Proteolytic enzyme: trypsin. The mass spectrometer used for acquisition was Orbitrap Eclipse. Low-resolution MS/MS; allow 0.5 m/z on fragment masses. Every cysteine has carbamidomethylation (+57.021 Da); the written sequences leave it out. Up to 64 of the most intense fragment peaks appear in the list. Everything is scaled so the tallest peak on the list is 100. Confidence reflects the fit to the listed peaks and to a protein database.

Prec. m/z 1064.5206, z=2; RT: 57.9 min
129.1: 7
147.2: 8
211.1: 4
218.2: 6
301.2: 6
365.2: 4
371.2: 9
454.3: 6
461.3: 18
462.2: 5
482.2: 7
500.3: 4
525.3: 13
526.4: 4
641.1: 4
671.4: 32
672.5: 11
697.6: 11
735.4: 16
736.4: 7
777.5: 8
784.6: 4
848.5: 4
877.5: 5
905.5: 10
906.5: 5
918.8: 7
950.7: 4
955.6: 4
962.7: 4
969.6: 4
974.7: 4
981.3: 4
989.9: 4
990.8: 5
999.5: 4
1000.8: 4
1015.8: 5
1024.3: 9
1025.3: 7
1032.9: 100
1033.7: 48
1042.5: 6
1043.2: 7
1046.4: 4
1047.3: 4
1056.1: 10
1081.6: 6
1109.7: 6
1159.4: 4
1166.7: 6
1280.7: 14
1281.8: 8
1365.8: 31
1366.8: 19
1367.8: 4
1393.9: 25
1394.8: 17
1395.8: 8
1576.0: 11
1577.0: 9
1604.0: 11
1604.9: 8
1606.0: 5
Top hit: IDRYTQQGFGNLPICM[Oxidation]AK (almost certain, 99%)
Monoisotopic mass: 2127.0241 Da; Precursor mass error: +1.2 ppm; Intensity explained: 34%; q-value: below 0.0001
Identified fragments:
| m/z | ion |
|---|---|
| 129.1 | y1-H2O |
| 147.2 | y1 |
| 211.1 | b2-H2O |
| 218.2 | y2 |
| 365.2 | y3 |
| 525.3 | y4 |
| 526.4 | y4 isotope |
| 697.6 | b12++ |
| 735.4 | y6 |
| 736.4 | y6 isotope |
| 777.5 | b6 |
| 848.5 | y7 |
| 877.5 | a7 |
| 905.5 | b7 |
| 906.5 | b7 isotope |
| 950.7 | y16++ |
| 1081.6 | a9 |
| 1109.7 | b9 |
| 1280.7 | b11 |
| 1281.8 | b11 isotope |
| 1393.9 | b12 |
| 1394.8 | b12 isotope |
| 1576.0 | a14 |
| 1604.0 | b14 |
| 1604.9 | b14 isotope |